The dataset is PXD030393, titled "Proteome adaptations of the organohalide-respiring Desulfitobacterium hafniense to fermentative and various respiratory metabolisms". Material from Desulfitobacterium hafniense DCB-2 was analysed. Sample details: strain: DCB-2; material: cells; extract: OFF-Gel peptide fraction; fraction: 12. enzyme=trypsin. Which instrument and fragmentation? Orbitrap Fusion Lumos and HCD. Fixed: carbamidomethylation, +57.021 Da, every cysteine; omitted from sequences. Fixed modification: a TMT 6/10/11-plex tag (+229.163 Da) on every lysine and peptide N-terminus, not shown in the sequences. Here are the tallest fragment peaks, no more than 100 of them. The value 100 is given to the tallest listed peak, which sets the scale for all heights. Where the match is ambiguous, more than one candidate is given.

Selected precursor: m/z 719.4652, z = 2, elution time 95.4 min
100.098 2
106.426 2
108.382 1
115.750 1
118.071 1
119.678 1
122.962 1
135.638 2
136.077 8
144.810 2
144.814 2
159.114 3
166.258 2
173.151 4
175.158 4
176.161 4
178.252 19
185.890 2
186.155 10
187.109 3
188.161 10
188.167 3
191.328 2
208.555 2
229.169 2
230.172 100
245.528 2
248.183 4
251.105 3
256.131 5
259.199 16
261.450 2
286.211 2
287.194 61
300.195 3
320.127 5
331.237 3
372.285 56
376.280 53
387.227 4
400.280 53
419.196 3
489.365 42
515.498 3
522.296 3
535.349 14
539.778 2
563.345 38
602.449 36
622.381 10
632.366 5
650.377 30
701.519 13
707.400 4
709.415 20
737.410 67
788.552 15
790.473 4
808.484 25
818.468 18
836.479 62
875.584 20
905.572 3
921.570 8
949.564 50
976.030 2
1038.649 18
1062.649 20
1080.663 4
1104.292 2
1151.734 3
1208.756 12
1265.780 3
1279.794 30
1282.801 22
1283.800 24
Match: GIYSSVLLK
Confidence: 0.99
Precursor mass error: +10.4 ppm
Peak identities:
136.077,Y immonium
159.114,internal SV-CO
187.109,internal SV
230.172,tag ion
251.105,internal YS
259.199,a(1)+
287.194,b(1)+
300.195,internal SVL
372.285,a(2)+
376.280,y(1)+
387.227,internal SSVL
400.280,b(2)+
489.365,y(2)+
535.349,a(3)+
563.345,b(3)+
602.449,y(3)+
622.381,a(4)+
632.366,b(4)-H2O+
650.377,b(4)+
701.519,y(4)+
709.415,a(5)+
737.410,b(5)+
788.552,y(5)+
808.484,a(6)+
818.468,b(6)-H2O+
836.479,b(6)+
875.584,y(6)+
921.570,a(7)+
949.564,b(7)+
1038.649,y(7)+
1062.649,b(8)+
1151.734,y(8)+